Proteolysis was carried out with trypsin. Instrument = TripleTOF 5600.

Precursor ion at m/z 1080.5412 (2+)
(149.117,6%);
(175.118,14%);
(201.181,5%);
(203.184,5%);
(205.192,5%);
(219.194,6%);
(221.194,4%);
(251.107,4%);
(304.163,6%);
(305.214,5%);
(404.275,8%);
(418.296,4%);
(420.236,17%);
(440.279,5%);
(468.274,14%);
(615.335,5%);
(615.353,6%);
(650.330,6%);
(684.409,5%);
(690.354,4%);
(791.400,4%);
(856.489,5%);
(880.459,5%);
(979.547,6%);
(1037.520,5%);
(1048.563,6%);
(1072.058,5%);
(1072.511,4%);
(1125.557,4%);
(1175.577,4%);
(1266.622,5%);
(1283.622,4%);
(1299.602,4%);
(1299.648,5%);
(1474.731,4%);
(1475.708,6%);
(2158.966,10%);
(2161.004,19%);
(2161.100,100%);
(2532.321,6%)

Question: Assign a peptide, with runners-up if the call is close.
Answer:
  [iTRAQ8plex]-YFAGTMAEETAPAVLER (confidence 99%)

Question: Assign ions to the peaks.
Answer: 175.118 -> y1 | 304.163 -> y2 | 305.214 -> tag ion | 420.236 -> y8-NH3++ | 440.279 -> a1 | 468.274 -> b1 | 615.353 -> b2 | 650.330 -> y12-NH3++ | 684.409 -> y6 | 856.489 -> y8 | 1072.058 -> parent-NH3++ | 1175.577 -> b8 | 1299.602 -> y12-NH3 | 1474.731 -> y14

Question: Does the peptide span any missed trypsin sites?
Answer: None.

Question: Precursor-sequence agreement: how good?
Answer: Against the calculated m/z of 1080.5511, the error is -9.1 ppm.